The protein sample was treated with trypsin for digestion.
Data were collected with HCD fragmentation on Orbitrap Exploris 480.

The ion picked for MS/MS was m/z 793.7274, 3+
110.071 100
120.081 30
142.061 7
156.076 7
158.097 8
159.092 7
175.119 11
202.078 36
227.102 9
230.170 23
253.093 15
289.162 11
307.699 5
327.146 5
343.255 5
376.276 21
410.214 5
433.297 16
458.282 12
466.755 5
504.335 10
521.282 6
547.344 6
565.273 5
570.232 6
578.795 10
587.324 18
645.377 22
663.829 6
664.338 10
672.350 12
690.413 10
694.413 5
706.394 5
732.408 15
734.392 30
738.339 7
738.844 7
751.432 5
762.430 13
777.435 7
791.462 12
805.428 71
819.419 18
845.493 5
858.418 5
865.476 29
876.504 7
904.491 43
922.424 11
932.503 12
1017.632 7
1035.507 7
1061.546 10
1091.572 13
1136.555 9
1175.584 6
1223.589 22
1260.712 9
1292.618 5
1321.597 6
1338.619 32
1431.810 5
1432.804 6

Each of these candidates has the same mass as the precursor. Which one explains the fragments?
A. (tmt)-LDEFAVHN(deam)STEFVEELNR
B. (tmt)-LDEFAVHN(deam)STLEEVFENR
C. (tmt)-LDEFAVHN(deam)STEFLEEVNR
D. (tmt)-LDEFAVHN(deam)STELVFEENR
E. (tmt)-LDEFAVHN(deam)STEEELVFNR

Choice B ((tmt)-LDEFAVHN(deam)STLEEVFENR).

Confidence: 99%
What each peak is: 110.071 -> imm H, 120.081 -> imm F, 175.119 -> y1, 230.170 -> whole tag, 253.093 -> int(HN(deam)), 289.162 -> y2, 343.255 -> b1, 458.282 -> b2, 521.282 -> b7 2+, 565.273 -> y4, 578.795 -> b8 2+, 587.324 -> b3, 663.829 -> b10-H2O 2+, 664.338 -> y5, 706.394 -> a4, 734.392 -> b4, 738.339 -> y12 2+, 738.844 -> y12 2+ 13C, 777.435 -> a5, 805.428 -> b5, 858.418 -> b13 2+, 876.504 -> a6, 904.491 -> b6, 922.424 -> y7, 1035.507 -> y8, 1136.555 -> y9, 1223.589 -> y10, 1321.597 -> y11-NH3, 1338.619 -> y11